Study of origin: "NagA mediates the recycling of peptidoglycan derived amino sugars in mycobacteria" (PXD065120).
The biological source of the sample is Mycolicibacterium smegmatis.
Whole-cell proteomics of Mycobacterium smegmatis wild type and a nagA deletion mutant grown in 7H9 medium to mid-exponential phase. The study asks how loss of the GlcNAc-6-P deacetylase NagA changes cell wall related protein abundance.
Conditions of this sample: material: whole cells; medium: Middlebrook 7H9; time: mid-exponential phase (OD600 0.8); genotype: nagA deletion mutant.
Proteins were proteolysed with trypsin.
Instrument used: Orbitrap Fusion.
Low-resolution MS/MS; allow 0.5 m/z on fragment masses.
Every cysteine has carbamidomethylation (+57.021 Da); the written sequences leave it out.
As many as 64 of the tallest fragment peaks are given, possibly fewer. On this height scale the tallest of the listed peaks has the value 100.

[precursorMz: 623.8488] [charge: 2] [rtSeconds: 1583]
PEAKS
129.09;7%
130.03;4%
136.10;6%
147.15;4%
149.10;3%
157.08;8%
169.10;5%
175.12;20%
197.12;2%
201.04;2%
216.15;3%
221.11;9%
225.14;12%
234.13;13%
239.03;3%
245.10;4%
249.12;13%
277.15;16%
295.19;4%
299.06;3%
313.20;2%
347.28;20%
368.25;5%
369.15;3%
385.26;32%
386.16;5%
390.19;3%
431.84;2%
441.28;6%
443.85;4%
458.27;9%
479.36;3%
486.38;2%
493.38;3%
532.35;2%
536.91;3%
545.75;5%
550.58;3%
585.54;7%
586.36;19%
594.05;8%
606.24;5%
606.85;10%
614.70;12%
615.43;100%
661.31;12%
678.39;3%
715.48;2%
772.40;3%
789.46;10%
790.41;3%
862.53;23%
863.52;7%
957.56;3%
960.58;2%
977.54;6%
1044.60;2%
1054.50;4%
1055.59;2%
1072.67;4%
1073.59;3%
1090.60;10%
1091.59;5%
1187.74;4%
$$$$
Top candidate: RLDFEKPVSR
Confidence: confident, 99%
Next best: none found
Molecular formula: C55H91N17O16
Calculated monoisotopic mass: 1245.6830 Da
Precursor error: +0.1 ppm
Neutral mass: 1245.683 Da
Residues the ladder does not order: P7-S9
Annotation: a1 at 129.09, y1-H2O at 157.08, y1 at 175.12, y2-NH3 at 245.10, b3-NH3 at 368.25, b3 at 385.26, b3 isotope at 386.16, y7++ at 431.84, y4-NH3 at 441.28, y4 at 458.27, b4 at 532.35, y5 at 586.36, p-H2O++ at 614.70, b5 at 661.31, y6 at 715.48, b6-NH3 at 772.40, b6 at 789.46, b6 isotope at 790.41, y7 at 862.53, y7 isotope at 863.52, a8 at 957.56, y8-NH3 at 960.58, y8 at 977.54, a9 at 1044.60, b9-H2O at 1054.50, y9 at 1090.60, y9 isotope at 1091.59